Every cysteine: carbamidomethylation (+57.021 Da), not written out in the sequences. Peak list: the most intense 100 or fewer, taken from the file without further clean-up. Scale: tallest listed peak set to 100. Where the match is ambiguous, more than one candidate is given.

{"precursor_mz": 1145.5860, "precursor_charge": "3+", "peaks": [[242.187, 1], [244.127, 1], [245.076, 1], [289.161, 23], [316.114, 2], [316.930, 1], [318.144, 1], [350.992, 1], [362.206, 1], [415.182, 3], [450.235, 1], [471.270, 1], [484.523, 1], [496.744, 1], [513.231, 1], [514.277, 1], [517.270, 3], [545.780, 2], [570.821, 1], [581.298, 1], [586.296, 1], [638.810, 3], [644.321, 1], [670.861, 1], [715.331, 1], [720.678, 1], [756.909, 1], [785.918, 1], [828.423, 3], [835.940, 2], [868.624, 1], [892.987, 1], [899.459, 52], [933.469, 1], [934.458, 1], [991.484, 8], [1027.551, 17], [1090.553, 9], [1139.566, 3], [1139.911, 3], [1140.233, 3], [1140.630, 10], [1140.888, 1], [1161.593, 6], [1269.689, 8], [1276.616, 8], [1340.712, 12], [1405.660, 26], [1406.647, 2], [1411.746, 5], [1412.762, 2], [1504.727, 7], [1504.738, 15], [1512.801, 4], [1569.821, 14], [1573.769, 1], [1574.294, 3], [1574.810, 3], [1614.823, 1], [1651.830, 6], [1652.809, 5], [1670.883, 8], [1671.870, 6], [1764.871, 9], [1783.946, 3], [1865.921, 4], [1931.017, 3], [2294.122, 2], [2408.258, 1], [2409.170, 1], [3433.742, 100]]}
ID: NISRDELYVADEVFLTGTAAEIKPVGEIDNR
Chance of being right: 0.99
Could also be: -
Matched intensity: 64% | Protein: Branched-chain-amino-acid aminotransferase (ilvE2, A0A060HII9) | Order not fixed by the main ion series: N1-R4, P24-E27, I28-D29, N30-R31
Assignments: y8 at 899.459; b12 at 1405.660; y2 at 289.161; y9 at 1027.551; y15 at 1569.821; y12 at 1340.712; y10 at 1140.630; b9 at 1090.553; b15 at 1764.871; b11 at 1276.616; y16 at 1670.883; y11 at 1269.689; b8 at 991.484; b13 at 1504.727; b10 at 1161.593; y30-18^2+ at 1651.830; y13 at 1411.746; y14 at 1512.801; b16 at 1865.921; int VADE at 415.182; b11^2+ at 638.810; y18 at 1931.017; b7 at 828.423; y17 at 1783.946; y4 at 517.270; parent-18^3+ at 1139.566; int ADE at 316.114; y16^2+ at 835.940; b9^2+ at 545.780; b10^2+ at 581.298; b6 at 715.331; y9^2+ at 514.277; int IK at 242.187; y12^2+ at 670.861; b16^2+ at 933.469; b5 at 586.296; y14^2+ at 756.909; int FLT at 362.206; y8^2+ at 450.235; y10^2+ at 570.821; int DE at 245.076; b4 at 471.270; int TAA at 244.127

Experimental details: The sample was prepared from Nitrososphaera viennensis EN76. Sample conditions: strain: EN76; material: cells; treatment: copper limitation (TETA chelator); time: 13 days; extract: TRIzol protein extract. Digestion: trypsin. The peptides were measured on Q Exactive Plus. Peaks come from MaxQuant's processed lists, in which most multiply charged fragments are given as 1+.